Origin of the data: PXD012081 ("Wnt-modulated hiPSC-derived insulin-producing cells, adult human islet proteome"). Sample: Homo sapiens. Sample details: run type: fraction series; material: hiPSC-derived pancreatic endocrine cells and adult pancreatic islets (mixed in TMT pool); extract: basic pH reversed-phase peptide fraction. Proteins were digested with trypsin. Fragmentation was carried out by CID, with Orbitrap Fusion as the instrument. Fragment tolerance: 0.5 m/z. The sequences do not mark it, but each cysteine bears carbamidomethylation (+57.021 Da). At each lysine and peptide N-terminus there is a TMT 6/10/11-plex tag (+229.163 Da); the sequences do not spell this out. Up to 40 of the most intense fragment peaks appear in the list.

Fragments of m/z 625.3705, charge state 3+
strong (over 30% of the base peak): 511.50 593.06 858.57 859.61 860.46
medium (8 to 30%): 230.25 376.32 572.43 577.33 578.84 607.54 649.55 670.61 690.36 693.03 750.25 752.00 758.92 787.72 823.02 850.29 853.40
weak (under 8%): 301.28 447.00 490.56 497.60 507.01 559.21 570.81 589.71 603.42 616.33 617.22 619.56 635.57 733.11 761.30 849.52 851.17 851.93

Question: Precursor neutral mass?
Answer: In daltons, 1873.090, from (m/z − 1.00728) × 3.

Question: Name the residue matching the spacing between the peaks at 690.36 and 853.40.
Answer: The gap equals 163.04 and corresponds to tyrosine (Y), which has a residue mass of 163.06.

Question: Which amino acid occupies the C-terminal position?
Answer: Lysine, K.

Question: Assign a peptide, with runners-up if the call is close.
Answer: AAYKEYISNK
Reliability: very high, 99%

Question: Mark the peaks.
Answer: y(1) 376.32, y(3) 577.33, y(4) 690.36, y(5) 853.40, y(7)++ 670.61, y(8)++ 752.00, y(9)++ 787.72, b(1) 301.28, b(4)++ 447.00, b(5)++ 511.50, b(6)++ 593.06, b(7)++ 649.55, b(8)++ 693.03, b(9)++ 750.25, y(3)-H2O 559.21, precursor-H2O+++ 619.56

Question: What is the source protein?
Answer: Nucleolar transcription factor 1 (UBTF, P17480), residues 643 to 652.

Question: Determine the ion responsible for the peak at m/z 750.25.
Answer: m/z 750.25 is due to b(9)++, that is, the first 9 residues (AAYKEYISN), charge 2+.

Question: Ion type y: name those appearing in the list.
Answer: y1, y3, y4, y5, y7, y8 and y9.

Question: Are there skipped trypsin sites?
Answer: 1 skipped, after K4.